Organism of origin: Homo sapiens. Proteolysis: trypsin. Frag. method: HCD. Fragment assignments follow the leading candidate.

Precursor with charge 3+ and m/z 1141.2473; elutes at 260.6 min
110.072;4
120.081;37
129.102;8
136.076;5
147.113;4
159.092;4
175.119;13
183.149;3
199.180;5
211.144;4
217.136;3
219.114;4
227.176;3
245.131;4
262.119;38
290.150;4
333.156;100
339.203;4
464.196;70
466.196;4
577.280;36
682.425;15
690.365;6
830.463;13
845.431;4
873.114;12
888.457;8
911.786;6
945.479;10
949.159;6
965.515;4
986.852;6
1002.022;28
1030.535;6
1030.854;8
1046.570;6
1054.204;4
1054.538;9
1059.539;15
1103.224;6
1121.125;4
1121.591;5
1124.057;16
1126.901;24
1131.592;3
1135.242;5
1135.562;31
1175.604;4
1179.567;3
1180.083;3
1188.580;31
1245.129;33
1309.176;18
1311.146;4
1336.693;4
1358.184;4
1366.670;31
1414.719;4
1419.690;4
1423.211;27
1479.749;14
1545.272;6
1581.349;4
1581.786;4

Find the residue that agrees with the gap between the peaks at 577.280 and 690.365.
The residue mass of leucine or isoleucine (L/I) is 113.084, which matches the gap of 113.085.

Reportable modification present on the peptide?
Yes. What should be reported: carbamylation on the N-terminus.

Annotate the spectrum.
175.12,y1 +R
682.43,y6
888.46,y17++
945.48,y18++ +N
1002.02,y19++ +I
1059.54,y20++ +D
1124.06,y21++ +E
1188.58,y22++ +E
1245.13,y23++ +L
1309.18,y24++ +K
1366.67,y25++ +D
1423.21,y26++ +I
1545.27,y28++ +MI
1054.20,y29+++ +A
1103.22,y30+++ +F
262.12,b2 +[Carbamyl]-AF
333.16,b3 +A
464.20,b4 +M
577.28,b5 +I
690.37,b6 +I
1046.57,b9 +DKL
1175.60,b10 +E
1419.69,b12 +ED
1179.57,y22-H2O++
1414.72,y26-NH3++
1135.24,p-H2O+++
1135.56,p-NH3+++
199.18,internal II-CO
217.14,internal MI-CO
219.11,internal FA
227.18,internal II
245.13,internal MI
120.08,Imm-F
1054.54,y29+++ isotope

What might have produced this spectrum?
- [Carbamyl]-AFAMIIDKLEEDINSSMTNSTAASRPPVTLR - 0.99